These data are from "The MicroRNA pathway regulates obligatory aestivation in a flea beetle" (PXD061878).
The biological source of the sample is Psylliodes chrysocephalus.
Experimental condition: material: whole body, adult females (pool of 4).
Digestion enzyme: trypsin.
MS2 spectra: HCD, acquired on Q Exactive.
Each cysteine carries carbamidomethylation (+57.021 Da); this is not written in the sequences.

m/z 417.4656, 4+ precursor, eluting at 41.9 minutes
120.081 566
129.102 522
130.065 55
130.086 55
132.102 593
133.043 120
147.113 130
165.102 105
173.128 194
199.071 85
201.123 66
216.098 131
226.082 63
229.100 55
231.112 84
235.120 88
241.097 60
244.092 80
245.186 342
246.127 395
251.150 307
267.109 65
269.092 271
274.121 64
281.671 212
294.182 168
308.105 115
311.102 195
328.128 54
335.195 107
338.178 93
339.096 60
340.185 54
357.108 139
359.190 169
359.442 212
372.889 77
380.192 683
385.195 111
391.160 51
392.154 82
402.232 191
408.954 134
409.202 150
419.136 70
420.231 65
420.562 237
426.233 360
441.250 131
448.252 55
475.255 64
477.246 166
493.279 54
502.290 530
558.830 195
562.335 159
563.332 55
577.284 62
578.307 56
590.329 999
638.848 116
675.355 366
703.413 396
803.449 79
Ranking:
  NEFCLSIKPHFFK (prob. 99%)
Molecular formula: C79H115N19O19S
Calculated monoisotopic mass: 1665.8337 Da
Precursor mass error: -0.3 ppm
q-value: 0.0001
Order not fixed by the main ion series: N1-E2, S6-I7
Annotated peaks: 147.11 is y1 | 294.18 is y2 | 441.25 is y3 | 578.31 is y4 | 675.36 is y5 | 338.18 is y5(2+) | 803.45 is y6 | 402.23 is y6(2+) | 502.29 is y8(2+) | 335.20 is y8(3+) | 558.83 is y9(2+) | 372.89 is y9(3+) | 638.85 is y10(2+) | 426.23 is y10(3+) | 475.26 is y11(3+) | 244.09 is b2 | 391.16 is b3 | 129.10 is y1-H2O | 130.09 is y1-NH3 | 493.28 is y8-H2O(2+) | 226.08 is b2-H2O | 216.10 is a2 | 120.08 is F immonium | 133.04 is C(cam) immonium